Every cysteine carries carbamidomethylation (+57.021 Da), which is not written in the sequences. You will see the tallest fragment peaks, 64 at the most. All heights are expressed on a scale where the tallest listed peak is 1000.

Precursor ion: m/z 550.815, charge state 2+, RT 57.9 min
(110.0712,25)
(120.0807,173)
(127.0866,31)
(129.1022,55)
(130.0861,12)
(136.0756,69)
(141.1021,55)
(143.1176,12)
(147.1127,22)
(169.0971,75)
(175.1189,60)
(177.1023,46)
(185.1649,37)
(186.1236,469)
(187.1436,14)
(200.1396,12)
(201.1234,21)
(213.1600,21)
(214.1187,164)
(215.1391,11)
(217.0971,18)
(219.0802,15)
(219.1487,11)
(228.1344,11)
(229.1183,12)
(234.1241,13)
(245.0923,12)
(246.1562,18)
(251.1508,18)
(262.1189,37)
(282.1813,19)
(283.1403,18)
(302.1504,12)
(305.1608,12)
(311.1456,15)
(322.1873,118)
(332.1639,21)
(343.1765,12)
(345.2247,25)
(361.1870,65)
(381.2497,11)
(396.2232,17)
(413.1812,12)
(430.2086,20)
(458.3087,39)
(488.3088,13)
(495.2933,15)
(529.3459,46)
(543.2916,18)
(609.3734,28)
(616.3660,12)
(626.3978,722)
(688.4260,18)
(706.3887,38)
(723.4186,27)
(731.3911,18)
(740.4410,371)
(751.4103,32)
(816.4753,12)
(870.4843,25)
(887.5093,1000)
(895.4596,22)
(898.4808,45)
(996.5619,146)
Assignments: 175.1189 y_1 +R, 246.1562 y_2 +A, 345.2247 y_3 +V, 458.3087 y_4 +L, 529.3459 y_5 +A, 626.3978 y_6 +P, 740.4410 y_7 +N, 887.5093 y_8 +F, 214.1187 b_2 +NV, 361.1870 b_3 +F, 609.3734 y_6-NH3, 723.4186 y_7-NH3, 870.4843 y_8-NH3, 343.1765 b_3-H2O, 186.1236 a_2, 141.1021 int(PA-CO), 169.0971 int(PA), 185.1649 int(LV-CO), 213.1600 int(LV), 234.1241 int(FN-CO), 262.1189 int(FN), 282.1813 int(PAL), 283.1403 int(NPA), 381.2497 int(PALV), 396.2232 int(NPAL), 430.2086 int(FNPA), 120.0807 immonium F
Ranking:
1) NVFNPALVAR: 99%
Modified residues: none
Explained intensity: 78%
Measured neutral mass: 1099.615 Da

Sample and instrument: Digestion was done with trypsin. Tandem mass spectra were obtained on Orbitrap Exploris 480.